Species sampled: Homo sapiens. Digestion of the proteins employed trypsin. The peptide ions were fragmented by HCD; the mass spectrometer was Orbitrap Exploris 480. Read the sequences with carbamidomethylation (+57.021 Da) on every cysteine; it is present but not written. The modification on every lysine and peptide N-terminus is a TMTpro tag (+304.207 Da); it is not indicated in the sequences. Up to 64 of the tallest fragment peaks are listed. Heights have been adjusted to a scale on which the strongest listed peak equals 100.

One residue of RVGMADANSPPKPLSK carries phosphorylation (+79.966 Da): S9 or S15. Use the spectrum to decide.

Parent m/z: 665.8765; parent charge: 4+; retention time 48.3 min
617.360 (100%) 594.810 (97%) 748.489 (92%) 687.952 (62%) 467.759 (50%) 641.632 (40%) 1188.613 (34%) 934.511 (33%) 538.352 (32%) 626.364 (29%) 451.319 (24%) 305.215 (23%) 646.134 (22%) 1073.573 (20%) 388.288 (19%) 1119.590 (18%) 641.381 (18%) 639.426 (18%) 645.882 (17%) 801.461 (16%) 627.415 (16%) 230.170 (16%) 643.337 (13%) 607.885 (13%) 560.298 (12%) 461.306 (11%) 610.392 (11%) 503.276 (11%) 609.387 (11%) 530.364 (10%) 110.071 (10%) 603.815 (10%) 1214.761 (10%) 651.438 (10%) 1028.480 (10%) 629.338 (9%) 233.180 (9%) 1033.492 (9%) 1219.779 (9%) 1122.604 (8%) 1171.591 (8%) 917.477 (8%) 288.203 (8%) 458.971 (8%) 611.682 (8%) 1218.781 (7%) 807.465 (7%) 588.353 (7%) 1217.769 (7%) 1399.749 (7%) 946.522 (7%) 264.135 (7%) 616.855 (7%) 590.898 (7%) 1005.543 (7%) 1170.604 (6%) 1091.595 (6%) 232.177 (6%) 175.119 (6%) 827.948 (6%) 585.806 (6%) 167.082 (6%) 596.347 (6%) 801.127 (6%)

y2 at 538.352, y7^2+ at 687.952 and y4 at 748.489 can be explained by S9 but not by S15. The modified residue is S9: RVGMADANS(+79.97)PPKPLSK.

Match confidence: near certain, 99%
Fragment assignments:
tag ion	305.215
y1	451.319
y7^3+	458.971
b6^2+	467.759
b7^2+	503.276
internal PK	530.364
y2	538.352
b8^2+	560.298
y5^2+	590.898
b9-H3PO4^2+	594.810
internal PPK	627.415
y6^2+	639.426
parent-H3PO4^4+	641.381
parent-H3PO4^4+ isotope	641.632
b10-H3PO4^2+	643.337
y3	651.438
y7^2+	687.952
y4	748.489
b6-NH3	917.477
b6	934.511
b7	1005.543
a8	1091.595
b8	1119.590
b9-H3PO4	1188.613